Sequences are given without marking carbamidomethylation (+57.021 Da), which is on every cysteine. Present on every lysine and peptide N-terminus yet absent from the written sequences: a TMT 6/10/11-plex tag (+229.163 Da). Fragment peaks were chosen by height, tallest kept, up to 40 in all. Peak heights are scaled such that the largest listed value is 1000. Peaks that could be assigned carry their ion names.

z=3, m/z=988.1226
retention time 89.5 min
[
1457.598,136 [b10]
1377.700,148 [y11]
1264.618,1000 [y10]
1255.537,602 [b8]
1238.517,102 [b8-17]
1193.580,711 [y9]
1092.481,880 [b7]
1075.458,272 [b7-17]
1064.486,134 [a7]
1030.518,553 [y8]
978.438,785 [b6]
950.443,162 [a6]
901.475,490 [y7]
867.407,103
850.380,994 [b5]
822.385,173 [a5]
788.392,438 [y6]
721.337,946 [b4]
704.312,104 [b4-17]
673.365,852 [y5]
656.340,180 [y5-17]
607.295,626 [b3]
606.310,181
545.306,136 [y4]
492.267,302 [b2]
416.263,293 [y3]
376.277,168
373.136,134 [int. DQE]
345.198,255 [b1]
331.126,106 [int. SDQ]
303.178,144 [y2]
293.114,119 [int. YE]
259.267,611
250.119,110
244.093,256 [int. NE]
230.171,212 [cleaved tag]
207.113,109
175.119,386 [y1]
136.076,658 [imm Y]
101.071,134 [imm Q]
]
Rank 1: DFN[+0.9840]NEQNYSDQIAYEIDQEIQR - 60%; DFNN[+0.9840]EQNYSDQIAYEIDQEIQR - 40%
Same sequence; the site is what is uncertain.
From protein: ATP-dependent zinc metalloprotease FtsH (ftsH, P37476)
Residues: 538-559

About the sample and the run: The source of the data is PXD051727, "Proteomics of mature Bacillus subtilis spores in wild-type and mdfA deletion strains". Source species: Bacillus subtilis PY79. Experimental condition: strain: PY79; material: mature spores; extract: high pH reversed-phase peptide fraction; fraction: 1. Proteins were proteolysed with trypsin. The instrument used was Orbitrap Fusion.